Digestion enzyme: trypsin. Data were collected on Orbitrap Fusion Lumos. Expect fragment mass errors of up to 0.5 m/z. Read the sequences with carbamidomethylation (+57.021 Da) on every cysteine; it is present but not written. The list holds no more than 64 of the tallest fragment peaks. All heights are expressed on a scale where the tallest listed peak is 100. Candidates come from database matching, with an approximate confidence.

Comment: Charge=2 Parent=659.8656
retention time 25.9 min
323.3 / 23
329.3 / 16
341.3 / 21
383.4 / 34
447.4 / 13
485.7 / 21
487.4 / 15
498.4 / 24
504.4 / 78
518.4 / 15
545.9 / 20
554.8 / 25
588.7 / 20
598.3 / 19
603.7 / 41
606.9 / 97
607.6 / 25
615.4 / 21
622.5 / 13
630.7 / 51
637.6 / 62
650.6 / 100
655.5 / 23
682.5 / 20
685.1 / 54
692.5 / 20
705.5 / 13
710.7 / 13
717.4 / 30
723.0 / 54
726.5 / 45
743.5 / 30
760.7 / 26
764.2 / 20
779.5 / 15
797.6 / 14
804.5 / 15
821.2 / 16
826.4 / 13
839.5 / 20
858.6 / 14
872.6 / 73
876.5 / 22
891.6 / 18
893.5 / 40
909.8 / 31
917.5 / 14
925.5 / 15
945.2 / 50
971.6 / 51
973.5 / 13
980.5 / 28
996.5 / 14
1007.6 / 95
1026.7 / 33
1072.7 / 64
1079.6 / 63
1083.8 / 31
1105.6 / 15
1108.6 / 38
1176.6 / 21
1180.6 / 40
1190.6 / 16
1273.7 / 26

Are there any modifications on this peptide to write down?
No, there is none to report.

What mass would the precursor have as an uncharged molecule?
That works out to 1317.717 Da: (m/z − 1.00728) × 2.

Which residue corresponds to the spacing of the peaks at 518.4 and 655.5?
The gap is 137.1, which matches histidine (H), residue mass 137.1.

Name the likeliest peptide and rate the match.
LPTPALAHASQGR, confident, 99%

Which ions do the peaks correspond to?
y4 = 447.4 | y5 = 518.4 | y6 = 655.5 | y7 = 726.5 | y8 = 839.5 | y10 = 1007.6 | y10 2+ = 504.4 | y11 = 1108.6 | y11 2+ = 554.8 | y12 2+ = 603.7 | b9 = 872.6 | prec-H2O 2+ = 650.6

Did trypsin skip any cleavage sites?
No, none.

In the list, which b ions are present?
b9.

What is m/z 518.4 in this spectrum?
For m/z 518.4, the assignment is y5: the last 5 residues (ASQGR), charge 1+.

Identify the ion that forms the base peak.
m/z 650.6 represents prec-H2O 2+, namely the whole peptide after loss of water.